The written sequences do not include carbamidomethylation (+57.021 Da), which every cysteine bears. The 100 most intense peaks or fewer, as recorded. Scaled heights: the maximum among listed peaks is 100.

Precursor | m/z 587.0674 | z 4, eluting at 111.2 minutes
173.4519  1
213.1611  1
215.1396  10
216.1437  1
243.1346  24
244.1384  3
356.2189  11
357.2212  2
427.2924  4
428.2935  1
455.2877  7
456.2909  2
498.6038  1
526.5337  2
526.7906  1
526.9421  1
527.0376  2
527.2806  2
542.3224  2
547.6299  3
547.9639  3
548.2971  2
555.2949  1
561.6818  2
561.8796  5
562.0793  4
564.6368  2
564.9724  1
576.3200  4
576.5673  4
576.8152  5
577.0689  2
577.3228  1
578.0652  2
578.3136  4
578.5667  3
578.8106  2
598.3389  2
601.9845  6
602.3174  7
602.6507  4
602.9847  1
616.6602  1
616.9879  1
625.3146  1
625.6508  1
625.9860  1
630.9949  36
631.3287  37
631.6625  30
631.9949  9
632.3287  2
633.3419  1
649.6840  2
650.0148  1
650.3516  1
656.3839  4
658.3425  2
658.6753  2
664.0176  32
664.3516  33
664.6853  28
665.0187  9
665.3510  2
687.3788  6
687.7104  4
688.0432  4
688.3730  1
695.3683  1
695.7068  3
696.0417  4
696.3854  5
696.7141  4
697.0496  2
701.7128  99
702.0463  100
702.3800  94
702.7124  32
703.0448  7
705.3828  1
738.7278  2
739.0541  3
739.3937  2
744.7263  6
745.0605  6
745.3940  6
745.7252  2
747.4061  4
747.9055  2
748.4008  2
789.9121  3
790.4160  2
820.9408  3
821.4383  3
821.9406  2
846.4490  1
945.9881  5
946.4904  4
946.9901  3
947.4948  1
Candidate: LELVSYFGK[Carbamyl]RPPGVLHCTTK
Assignment confidence: 0.40
Assigned peaks: 702.0463: y18³⁺ iso1 | 701.7128: y18³⁺ | 702.3800: y18³⁺ iso2 | 631.3287: y16³⁺ iso1 | 630.9949: y16³⁺ | 664.3516: y17³⁺ iso1 | 702.7124: y18³⁺ iso3 | 664.0176: y17³⁺ | 631.6625: y16³⁺ iso2 | 664.6853: y17³⁺ iso2 | 243.1346: b2 | 356.2189: b3 | 215.1396: a2 | 631.9949: y16³⁺ iso3 | 665.0187: y17³⁺ iso3 | 455.2877: b4 | 602.3174: y15³⁺ iso1 | 744.7263: y19³⁺ | 745.3940: y19³⁺ iso2 | 745.0605: y19³⁺ iso1 | 601.9845: y15³⁺ | 687.3788: b6-H2O | 945.9881: y16²⁺ | 602.6507: y15³⁺ iso2 | 427.2924: a4 | 946.4904: y16²⁺ iso1 | 747.4061: y13²⁺ | 547.6299: y14³⁺ | 946.9901: y16²⁺ iso2 | 244.1384: b2 iso1 | 547.9639: y14³⁺ iso1 | 820.9408: y14²⁺ | 821.4383: y14²⁺ iso1 | 747.9055: y13²⁺ iso1 | 357.2212: b3 iso1 | 745.7252: y19³⁺ iso3 | 456.2909: b4 iso1 | 748.4008: y13²⁺ iso2 | 821.9406: y14²⁺ iso2 | 526.5337: y18⁴⁺ | 542.3224: b5 | 548.2971: y14³⁺ iso2 | 633.3419: y11²⁺ | 498.6038: y13³⁺ | 555.2949: y10²⁺ | 602.9847: y15³⁺ iso3 | 216.1437: a2 iso1 | 947.4948: y16²⁺ iso3 | 428.2935: a4 iso1 | 213.1611: internal LV | 705.3828: b6

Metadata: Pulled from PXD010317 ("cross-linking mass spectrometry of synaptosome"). Origin (species): Mus musculus. Synaptosomes/microsomes isolated by sucrose-gradient centrifugation, cross-linked with 1 mM DSSO, reduced, alkylated, Lys-C/trypsin digested, SCX fractionated; C18 reversed-phase LC on Orbitrap with CID-MS2-MS3-ETD-MS2 acquisition. Recorded for this sample: run type: fraction series; strain: C57BL/6; material: cerebellum; extract: synaptosome fraction; treatment: DSSO cross-linking; fraction: SCX fraction 18. Digested with trypsin. Instrument and fragmentation method: LTQ Orbitrap Elite, CID.